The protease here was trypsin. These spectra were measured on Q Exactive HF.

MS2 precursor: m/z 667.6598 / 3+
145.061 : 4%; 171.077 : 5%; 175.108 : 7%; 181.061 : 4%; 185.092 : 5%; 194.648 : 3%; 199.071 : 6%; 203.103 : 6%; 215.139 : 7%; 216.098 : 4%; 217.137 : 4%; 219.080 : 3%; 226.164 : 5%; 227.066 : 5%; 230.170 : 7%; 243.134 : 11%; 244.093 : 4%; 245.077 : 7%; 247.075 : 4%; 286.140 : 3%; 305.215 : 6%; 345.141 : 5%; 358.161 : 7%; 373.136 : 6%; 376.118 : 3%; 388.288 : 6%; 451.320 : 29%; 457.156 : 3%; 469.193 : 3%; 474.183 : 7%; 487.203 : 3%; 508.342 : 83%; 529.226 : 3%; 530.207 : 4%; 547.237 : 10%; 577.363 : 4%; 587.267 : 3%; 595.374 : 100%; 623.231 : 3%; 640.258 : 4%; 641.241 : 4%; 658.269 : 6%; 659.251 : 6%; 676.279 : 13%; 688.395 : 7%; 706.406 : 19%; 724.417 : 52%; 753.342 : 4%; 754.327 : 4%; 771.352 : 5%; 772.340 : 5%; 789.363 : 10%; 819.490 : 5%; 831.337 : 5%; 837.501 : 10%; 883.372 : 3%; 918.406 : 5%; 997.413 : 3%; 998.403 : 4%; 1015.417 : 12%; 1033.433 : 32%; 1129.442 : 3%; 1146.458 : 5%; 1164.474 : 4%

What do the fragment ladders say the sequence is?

The precursor at m/z 667.6598, charge 3+, has a neutral mass of 1999.958 Da.

y series from the C-terminal end, starting value H2O + H+ (19.018):
y1 451.320: +432.302 = K(+304.21)
y2 508.342: +57.022 = G
y3 595.374: +87.032 = S
y4 724.417: +129.043 = E
y5 837.501: +113.084 = L/I
Final y -> MH+: 1163.46 = an unresolved gap

b ions: N-terminus first, starting mass one proton (1.007):
b2 203.103: +202.096 = tentatively A + M, or T + T, order unknown
b 547.237: +344.134 = an unresolved gap
b 676.279: +129.042 = E
b 789.363: +113.084 = L/I
b 918.406: +129.043 = E
b 1033.433: +115.027 = D
b 1164.474: +131.041 = M

From these steps alone: {202.096}{344.134}ELEDMLESGK(tmtpro). Mass does not tell L from I, so L stands for either.

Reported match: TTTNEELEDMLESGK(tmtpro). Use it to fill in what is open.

TT weighs 202.095, for the gap of 202.096.
TNE weighs 344.133, for the gap of 344.134.
Whole peptide: calculated 1999.958 Da, measured 1999.958.

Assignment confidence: 0.99
Matched peaks: 145.061: SG internal | 175.108: a2 | 185.092: b2-H2O | 203.103: b2 | 215.139: EL-CO internal | 216.098: TN internal | 219.080: DM-CO internal | 226.164: y1^2+ | 227.066: ED-H2O internal | 243.134: EL internal | 244.093: NE internal | 245.077: ED internal | 247.075: DM internal | 286.140: b3-H2O | 305.215: tag ion | 345.141: TNE internal | 358.161: LED internal | 373.136: NEE internal | 376.118: EDM internal | 451.320: y1 | 474.183: TNEE internal | 487.203: ELED internal | 508.342: y2 | 529.226: b5-H2O | 530.207: b5-NH3 | 547.237: b5 | 577.363: y3-H2O | 595.374: y3 | 658.269: b6-H2O | 659.251: b6-NH3 | 676.279: b6 | 706.406: y4-H2O | 724.417: y4 | 771.352: b7-H2O | 772.340: b7-NH3 | 789.363: b7 | 819.490: y5-H2O | 837.501: y5 | 918.406: b8 | 1015.417: b9-H2O | 1033.433: b9 | 1146.458: b10-H2O | 1164.474: b10